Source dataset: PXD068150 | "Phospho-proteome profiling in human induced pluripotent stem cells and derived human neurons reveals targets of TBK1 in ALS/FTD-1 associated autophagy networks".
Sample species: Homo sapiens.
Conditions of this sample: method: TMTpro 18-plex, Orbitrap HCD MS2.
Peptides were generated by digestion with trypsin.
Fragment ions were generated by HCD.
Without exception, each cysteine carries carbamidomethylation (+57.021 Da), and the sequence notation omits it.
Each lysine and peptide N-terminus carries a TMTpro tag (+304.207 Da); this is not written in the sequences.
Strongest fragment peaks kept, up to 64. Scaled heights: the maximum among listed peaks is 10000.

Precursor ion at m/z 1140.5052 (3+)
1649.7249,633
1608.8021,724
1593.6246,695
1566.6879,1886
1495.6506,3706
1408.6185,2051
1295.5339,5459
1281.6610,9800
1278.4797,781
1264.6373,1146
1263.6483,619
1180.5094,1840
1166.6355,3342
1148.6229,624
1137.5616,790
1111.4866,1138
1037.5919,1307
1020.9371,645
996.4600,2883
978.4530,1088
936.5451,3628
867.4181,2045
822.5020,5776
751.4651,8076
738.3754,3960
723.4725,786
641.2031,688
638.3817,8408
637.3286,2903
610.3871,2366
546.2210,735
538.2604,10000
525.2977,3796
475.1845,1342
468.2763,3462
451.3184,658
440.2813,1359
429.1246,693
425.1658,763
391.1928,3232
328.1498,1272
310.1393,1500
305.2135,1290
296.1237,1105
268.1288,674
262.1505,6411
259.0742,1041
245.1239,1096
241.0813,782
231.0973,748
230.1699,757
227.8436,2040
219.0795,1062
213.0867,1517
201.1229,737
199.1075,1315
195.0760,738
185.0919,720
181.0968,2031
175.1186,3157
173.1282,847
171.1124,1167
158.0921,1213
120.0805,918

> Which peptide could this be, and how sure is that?
1. YGLLANTEDPTEM[Oxidation]ASLDS[Phospho]DEETVFESR - very strong

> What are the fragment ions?
immonium F at 120.08; y1-NH3 at 158.09; internal-GL at 171.11; internal-SL-CO at 173.13; y1 at 175.12; internal-PT-H2O at 181.10; internal-DP-CO at 185.09; internal-PT at 199.11; internal-SL at 201.12; internal-DP at 213.09; internal-M[Oxidation]A at 219.08; internal-TE at 231.10; y2-NH3 at 245.12; y2 at 262.15; tag ion at 305.21; internal-PTE-H2O at 310.14; internal-PTE at 328.15; y3 at 391.19; a1 at 440.28; b1 at 468.28; internal-PTEM[Oxidation] at 475.18; b2 at 525.30; y4 at 538.26; internal-PTEM[Oxidation]A at 546.22; a3 at 610.39; y5 at 637.33; b3 at 638.38; a4 at 723.47; y6 at 738.38; b4 at 751.47; b5 at 822.50; y7 at 867.42; b6 at 936.55; y8-H2O at 978.45; y8 at 996.46; y18-H3PO4++ at 1020.94; b7 at 1037.59; y9 at 1111.49; b8-H2O at 1148.62; b8 at 1166.64; y10-H3PO4 at 1180.51; b9-H2O at 1263.65; b9-NH3 at 1264.64; y10 at 1278.48; b9 at 1281.66; y11-H3PO4 at 1295.53; y12-H3PO4 at 1408.62; y13-H3PO4 at 1495.65; y14-H3PO4 at 1566.69; y13 at 1593.62; b12 at 1608.80

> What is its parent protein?
Protein FAM174C (FAM174C, Q9BVV8), residues 103 to 129.

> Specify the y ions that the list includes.
y1, y2, y3, y4, y5, y6, y7, y8, y9, y10 and y13.

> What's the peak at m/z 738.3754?
The ion at m/z 738.3754 is y6, corresponding to the last 6 residues (TVFESR), charge 1+.

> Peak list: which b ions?
b1, b2, b3, b4, b5, b6, b7, b8, b9 and b12.